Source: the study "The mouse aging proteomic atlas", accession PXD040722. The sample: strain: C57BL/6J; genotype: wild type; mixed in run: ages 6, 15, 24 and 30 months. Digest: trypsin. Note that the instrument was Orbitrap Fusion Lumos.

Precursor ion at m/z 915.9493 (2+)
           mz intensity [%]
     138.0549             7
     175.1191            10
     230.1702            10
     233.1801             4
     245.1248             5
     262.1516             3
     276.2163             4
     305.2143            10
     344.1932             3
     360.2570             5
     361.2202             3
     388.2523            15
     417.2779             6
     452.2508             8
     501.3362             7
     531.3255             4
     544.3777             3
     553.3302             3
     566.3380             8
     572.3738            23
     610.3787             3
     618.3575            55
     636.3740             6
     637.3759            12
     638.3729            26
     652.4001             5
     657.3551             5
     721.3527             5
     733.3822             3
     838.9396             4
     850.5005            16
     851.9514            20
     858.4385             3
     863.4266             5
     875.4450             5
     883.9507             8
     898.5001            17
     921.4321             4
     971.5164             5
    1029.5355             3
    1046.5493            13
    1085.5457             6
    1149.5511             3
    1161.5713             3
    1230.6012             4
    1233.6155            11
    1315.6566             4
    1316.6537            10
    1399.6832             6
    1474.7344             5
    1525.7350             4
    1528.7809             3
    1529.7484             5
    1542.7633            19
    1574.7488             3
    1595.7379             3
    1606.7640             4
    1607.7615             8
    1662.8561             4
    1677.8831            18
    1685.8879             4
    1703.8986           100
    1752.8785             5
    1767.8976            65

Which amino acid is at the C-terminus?
R (arginine).

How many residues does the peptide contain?
Length: 14 residues.

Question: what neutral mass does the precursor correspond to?
1829.884 Da, the result of (m/z minus 1.00728) times 2.

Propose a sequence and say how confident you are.
[TMTpro]-M[Oxidation]M[Oxidation]ADEALDSGLVSR 0.99

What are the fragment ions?
175.12: y1, 245.12: y2-NH3, 262.15: y2, 305.21: intact tag, 344.19: y3-NH3, 361.22: y3, 452.25: b1, 531.33: y5, 618.36: y6, 721.35: b4-CH4SO, 733.38: y7, 883.95: precursor-CH4SO++, 921.43: b6-CH4SO, 1046.55: y10, 1161.57: y11, 1315.66: y13-CH4SO